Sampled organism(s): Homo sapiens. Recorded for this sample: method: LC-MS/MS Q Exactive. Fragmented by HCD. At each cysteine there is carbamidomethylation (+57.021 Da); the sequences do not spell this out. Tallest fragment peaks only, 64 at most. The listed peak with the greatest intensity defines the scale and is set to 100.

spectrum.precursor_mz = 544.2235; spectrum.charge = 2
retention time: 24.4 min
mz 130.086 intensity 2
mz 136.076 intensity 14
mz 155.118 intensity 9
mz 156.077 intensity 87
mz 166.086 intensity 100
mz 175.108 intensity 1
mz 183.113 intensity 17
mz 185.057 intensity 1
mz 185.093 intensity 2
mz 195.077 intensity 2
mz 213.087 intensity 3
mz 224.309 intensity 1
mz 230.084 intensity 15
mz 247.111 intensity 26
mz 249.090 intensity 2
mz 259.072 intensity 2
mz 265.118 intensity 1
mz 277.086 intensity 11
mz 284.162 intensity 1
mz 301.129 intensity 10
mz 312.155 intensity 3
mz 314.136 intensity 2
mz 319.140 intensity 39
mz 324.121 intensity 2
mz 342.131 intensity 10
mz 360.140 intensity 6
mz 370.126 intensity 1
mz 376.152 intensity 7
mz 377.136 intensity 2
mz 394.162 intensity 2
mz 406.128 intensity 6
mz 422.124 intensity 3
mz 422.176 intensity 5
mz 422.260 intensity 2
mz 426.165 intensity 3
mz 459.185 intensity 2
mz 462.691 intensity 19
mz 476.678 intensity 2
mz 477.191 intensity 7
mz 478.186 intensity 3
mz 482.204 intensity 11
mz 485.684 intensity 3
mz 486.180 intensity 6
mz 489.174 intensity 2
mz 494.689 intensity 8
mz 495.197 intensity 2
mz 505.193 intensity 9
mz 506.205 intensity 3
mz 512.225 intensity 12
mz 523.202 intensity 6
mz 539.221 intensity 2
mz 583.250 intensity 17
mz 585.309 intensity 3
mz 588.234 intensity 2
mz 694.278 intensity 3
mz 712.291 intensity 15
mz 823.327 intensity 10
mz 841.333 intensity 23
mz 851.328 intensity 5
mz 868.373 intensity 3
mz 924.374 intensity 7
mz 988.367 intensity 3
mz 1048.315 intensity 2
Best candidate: VM[Oxidation]EETYYH
Estimated confidence: secure
Alternative assignments: none
Backbone bonds with an ion: 7 of 7 | Order not fixed by the main ion series: none
Assignments:
* 136.076 = imm Y
* 156.077 = y1
* 183.113 = b2-CH4SO
* 247.111 = b2
* 249.090 = M[Oxidation]E-CO internal
* 259.072 = M[Oxidation]E-H2O internal
* 265.118 = TY internal
* 277.086 = M[Oxidation]E internal
* 301.129 = y2-H2O
* 312.155 = b3-CH4SO
* 319.140 = y2
* 342.131 = EET-H2O internal
* 360.140 = EET internal
* 376.152 = b3
* 394.162 = ETY internal
* 406.128 = M[Oxidation]EE internal
* 462.691 = y7-CH4SO++
* 482.204 = y3
* 485.684 = y7-H2O++
* 494.689 = y7++
* 505.193 = b4
* 512.225 = prec-CH4SO++
* 523.202 = EETY internal
* 583.250 = y4
* 588.234 = b5-H2O
* 694.278 = y5-H2O
* 712.291 = y5
* 823.327 = y6-H2O
* 841.333 = y6
* 868.373 = b7-CH4SO
* 924.374 = y7-CH4SO
* 988.367 = y7